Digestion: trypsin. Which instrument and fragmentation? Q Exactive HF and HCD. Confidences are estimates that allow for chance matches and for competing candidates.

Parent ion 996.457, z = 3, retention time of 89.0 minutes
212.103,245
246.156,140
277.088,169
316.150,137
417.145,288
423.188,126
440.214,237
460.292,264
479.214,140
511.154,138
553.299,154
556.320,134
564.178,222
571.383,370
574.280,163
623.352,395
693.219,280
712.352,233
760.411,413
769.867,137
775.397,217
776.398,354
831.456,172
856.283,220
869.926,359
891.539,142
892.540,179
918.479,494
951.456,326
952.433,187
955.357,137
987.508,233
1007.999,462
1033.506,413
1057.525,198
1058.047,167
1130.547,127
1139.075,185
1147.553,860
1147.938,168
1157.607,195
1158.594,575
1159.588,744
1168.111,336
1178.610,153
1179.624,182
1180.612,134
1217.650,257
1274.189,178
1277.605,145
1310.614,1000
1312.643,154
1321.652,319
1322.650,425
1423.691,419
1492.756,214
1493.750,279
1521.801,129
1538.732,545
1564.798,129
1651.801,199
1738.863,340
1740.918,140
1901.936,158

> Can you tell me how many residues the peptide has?
It contains 25 residues.

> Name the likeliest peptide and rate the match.
- EASM(ox)M(ox)EYVLYSLDLYNDSAHYALTR | 0.99

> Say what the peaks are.
y4+ (460.292); y5+ (623.352); y6+ (760.411); y7+ (831.456); y8+ (918.479); y9+ (1033.506); y10+ (1147.553); y10++ (574.280); y11+ (1310.614); y12+ (1423.691); y12++ (712.352); y13+ (1538.732); y13++ (769.867); y14+ (1651.801); y15+ (1738.863); y15++ (869.926); y16++ (951.456); y17++ (1007.999); y18++ (1057.525); y19++ (1139.075); y19-NH3++ (1130.547); b4-H2O+ (417.145); b5-H2O+ (564.178); b6-H2O+ (693.219); b7-H2O+ (856.283); b8-H2O+ (955.357); int M(ox)E (277.088); int SLD (316.150); int YSLD (479.214); int SM(ox)M(ox)E (511.154)

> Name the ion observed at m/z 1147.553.
m/z 1147.553 is due to y10+, that is, the last 10 residues (NDSAHYALTR), charge 1+.

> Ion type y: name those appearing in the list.
y4, y5, y6, y7, y8, y9, y10, y11, y12, y13, y14, y15, y16, y17, y18 and y19.

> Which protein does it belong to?
Cytoplasmic FMR1-interacting protein 1 (CYFIP1, Q7L576), residues 657 to 681.